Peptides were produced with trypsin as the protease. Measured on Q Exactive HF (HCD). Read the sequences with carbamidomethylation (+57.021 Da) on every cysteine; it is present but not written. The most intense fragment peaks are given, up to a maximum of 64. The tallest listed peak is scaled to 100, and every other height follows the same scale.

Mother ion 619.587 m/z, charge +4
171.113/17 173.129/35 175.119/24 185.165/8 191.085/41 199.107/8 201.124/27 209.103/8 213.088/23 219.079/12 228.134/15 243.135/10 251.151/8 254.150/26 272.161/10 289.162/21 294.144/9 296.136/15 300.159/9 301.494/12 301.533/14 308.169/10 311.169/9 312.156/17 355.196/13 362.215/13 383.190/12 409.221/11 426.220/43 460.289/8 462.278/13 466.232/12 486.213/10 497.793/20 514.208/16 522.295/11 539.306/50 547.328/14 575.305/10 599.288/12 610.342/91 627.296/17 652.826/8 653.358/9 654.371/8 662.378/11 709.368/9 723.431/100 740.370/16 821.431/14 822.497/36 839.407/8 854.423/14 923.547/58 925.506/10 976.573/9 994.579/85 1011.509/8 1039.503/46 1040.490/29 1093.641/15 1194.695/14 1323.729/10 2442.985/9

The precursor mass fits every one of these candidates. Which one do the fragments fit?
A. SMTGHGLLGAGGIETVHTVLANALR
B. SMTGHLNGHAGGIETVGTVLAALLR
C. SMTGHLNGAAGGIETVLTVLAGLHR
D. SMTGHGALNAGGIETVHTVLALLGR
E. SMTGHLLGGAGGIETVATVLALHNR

E = SMTGHLLGGAGGIETVATVLALHNR.

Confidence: 0.99
Labelled peaks: int LG = 171.113 | int TV-CO = 173.129 | y1 = 175.119 | a2 = 191.085 | int TV = 201.124 | b2 = 219.079 | int LGG = 228.134 | int IE = 243.135 | int HL = 251.151 | int TVA-H2O = 254.150 | int TVA = 272.161 | y2 = 289.162 | int TGH = 296.136 | int GHL = 308.169 | y6++ = 362.215 | int TGHL = 409.221 | y3 = 426.220 | y8++ = 462.278 | a5 = 486.213 | y9++ = 497.793 | b5 = 514.208 | y4 = 539.306 | y10++ = 547.328 | y5 = 610.342 | b6 = 627.296 | y12-H2O++ = 653.358 | y12++ = 662.378 | y6 = 723.431 | b7 = 740.370 | y7 = 822.497 | b9 = 854.423 | y8 = 923.547 | y9-H2O = 976.573 | y9 = 994.579 | a12 = 1011.509 | b12 = 1039.503 | y10 = 1093.641 | y11 = 1194.695 | y12 = 1323.729